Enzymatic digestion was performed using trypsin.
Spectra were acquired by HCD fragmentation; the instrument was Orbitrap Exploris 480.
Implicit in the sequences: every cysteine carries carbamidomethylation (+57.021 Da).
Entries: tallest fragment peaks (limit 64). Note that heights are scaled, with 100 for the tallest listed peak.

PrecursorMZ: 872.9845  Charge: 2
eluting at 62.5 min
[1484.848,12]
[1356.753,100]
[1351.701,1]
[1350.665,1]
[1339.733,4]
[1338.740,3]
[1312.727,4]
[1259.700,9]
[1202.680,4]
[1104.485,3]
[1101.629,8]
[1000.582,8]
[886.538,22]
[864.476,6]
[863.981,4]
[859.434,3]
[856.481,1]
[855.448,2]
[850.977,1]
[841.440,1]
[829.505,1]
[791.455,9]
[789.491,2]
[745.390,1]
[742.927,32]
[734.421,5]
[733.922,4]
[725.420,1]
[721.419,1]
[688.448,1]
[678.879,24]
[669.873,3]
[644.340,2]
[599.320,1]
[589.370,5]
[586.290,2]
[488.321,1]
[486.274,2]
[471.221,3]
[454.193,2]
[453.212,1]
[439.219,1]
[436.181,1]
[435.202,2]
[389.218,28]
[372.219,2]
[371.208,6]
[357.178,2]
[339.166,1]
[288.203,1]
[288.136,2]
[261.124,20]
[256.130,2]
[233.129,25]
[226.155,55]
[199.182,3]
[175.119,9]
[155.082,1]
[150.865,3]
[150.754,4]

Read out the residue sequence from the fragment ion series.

For the precursor at m/z 872.9845 in charge state 2+, the neutral mass is 1743.954 Da.

y ions read from the C-terminal end; the starting point is water plus a proton (19.018):
y1 175.119: +156.101 = R
y2 288.203: +113.084 = L/I
y4 488.321: +200.118 = possibly L/I + S, or T + V (order not shown)
y5 589.370: +101.049 = T
y7 789.491: +200.121 = possibly L/I + S, or T + V (order not shown)
y8 886.538: +97.047 = P
y9 1000.582: +114.044 = N
y10 1101.629: +101.047 = T
y11 1202.680: +101.051 = T
y12 1259.700: +57.020 = G
y13 1356.753: +97.053 = P
y14 1484.848: +128.095 = K
Taking the last y ion from MH+ leaves 260.11 = possibly L/I + M(+15.99), or P + Y (order not shown)

The b ladder begins at 1.007 (a proton) and is read from the N-terminus:
b2 261.124: +260.117 = possibly L/I + M(+15.99), or P + Y (order not shown)
b3 389.218: +128.094 = K
b4 486.274: +97.056 = P
b6 644.340: +158.066 = possibly A + S, or G + T (order not shown)
b7 745.390: +101.050 = T
b8 859.434: +114.044 = N

From these steps alone: <gap 260.117>KPGTTNP<gap 200.121>T<gap 200.118>LR. L stands for leucine or isoleucine, which have the same mass.

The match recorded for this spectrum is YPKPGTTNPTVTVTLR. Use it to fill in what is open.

YP weighs 260.116, for the gap of 260.117.
TV weighs 200.116, for the gap of 200.121.
VT weighs 200.116, for the gap of 200.118.
Total: 1743.952 Da calculated, 1743.954 Da from the precursor.

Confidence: near certain, 99%
Matched peaks: {"int. PG": 155.082, "y1": 175.119, "int. PK": 226.155, "a2": 233.129, "int. PGT": 256.130, "b2": 261.124, "y2": 288.203, "int. PGTT": 357.178, "b3-H2O": 371.208, "b3": 389.218, "int. PGTTN": 471.221, "b4": 486.274, "y4": 488.321, "y5": 589.370, "b6": 644.340, "y13-H2O 2+": 669.873, "y13 2+": 678.879, "y14-H2O 2+": 733.922, "y14-NH3 2+": 734.421, "y14 2+": 742.927, "b7": 745.390, "y7": 789.491, "y15 2+": 791.455, "b8": 859.434, "parent-H2O 2+": 863.981, "parent-NH3 2+": 864.476, "y8": 886.538, "y9": 1000.582, "y10": 1101.629, "y11": 1202.680, "y12": 1259.700, "y13-H2O": 1338.740, "y13-NH3": 1339.733, "y13": 1356.753, "y14": 1484.848}